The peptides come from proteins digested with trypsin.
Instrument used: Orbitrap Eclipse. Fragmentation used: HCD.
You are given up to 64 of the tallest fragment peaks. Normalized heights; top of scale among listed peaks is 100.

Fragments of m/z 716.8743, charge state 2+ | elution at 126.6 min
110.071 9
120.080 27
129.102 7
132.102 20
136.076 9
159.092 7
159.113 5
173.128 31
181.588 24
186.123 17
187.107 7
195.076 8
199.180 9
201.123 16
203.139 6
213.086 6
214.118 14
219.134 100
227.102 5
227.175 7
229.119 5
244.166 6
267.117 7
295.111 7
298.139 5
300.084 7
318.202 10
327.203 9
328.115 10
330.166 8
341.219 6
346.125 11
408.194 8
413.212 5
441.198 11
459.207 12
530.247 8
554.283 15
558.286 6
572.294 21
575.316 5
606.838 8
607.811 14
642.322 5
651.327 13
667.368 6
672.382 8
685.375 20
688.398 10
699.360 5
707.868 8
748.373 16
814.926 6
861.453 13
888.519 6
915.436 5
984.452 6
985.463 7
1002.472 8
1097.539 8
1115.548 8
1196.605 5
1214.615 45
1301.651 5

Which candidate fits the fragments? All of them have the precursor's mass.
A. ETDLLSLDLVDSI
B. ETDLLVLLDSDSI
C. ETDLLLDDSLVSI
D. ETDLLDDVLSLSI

Candidate C, ETDLLLDDSLVSI. b and y ions matched: 8 for A, 8 for B, 14 for C and 8 for D.

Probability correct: 0.99
Peaks accounted for:
  132.102 y1
  159.113 internal-VS-CO
  187.107 internal-VS
  199.180 internal-LL-CO
  201.123 y2-H2O
  213.086 b2-H2O
  219.134 y2
  227.175 internal-LL
  229.119 internal-DL
  318.202 y3
  328.115 b3-H2O
  330.166 internal-TDL
  346.125 b3
  441.198 b4-H2O
  459.207 b4
  554.283 b5-H2O
  572.294 b5
  667.368 b6-H2O
  685.375 b6
  707.868 precursor-H2O++
  748.373 y7
  861.453 y8
  915.436 b8
  984.452 b9-H2O
  985.463 b9-H2O M+1
  1002.472 b9
  1097.539 b10-H2O
  1115.548 b10
  1196.605 b11-H2O
  1214.615 b11
  1301.651 b12